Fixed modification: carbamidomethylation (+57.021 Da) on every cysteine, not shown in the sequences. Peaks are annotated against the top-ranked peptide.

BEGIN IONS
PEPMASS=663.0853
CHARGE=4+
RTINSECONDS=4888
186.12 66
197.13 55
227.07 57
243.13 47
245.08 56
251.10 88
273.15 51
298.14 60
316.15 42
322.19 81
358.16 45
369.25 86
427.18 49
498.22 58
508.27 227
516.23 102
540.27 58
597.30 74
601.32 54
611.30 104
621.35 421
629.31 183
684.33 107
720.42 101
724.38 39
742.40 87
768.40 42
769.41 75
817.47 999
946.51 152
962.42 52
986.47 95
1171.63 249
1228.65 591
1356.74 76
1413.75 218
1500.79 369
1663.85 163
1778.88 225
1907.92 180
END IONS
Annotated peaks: 322.19 y2 +FR, 508.27 y3 +W, 621.35 y4 +L, 720.42 y5 +V, 817.47 y6 +P, 946.51 y7 +E, 1171.63 y9 +PQ, 1228.65 y10 +G, 1356.74 y11 +K, 1413.75 y12 +G, 1500.79 y13 +S, 1663.85 y14 +Y, 1778.88 y15 +D, 1907.92 y16 +E, 516.23 b5, 629.31 b6 +L, 742.40 b7 +L, 986.47 b9 +ED, 498.22 b5-H2O, 611.30 b6-H2O, 724.38 b7-H2O, 601.32 a6, 186.12 GK internal, 197.13 PV internal, 227.07 ED-H2O internal, 243.13 LE internal, 245.08 ED internal, 251.10 YS internal, 273.15 SGK internal, 298.14 DSL-H2O internal, 316.15 DSL internal, 358.16 LED internal
Proposed sequence: LAEDSLLEDYSGKGPQEPVLWFR - 99%
Modified residues: none; Elemental formula: C121H181N29O38; Calculated monoisotopic mass: 2648.3122 Da; Matched intensity: 91%; Bond coverage: 16 of 22; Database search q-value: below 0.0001; Protein: Ubiquitin carboxyl-terminal hydrolase (SMACR_00977, A0A8S8ZP99); Protein positions: 83-105; Species: Sordaria macrospora; Residues the ladder does not order: L1-S5, P15-Q16, F22-R23

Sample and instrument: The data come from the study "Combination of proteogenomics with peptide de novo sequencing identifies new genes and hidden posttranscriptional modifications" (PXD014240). Organism: Sordaria macrospora. Enzyme used for proteolysis: trypsin.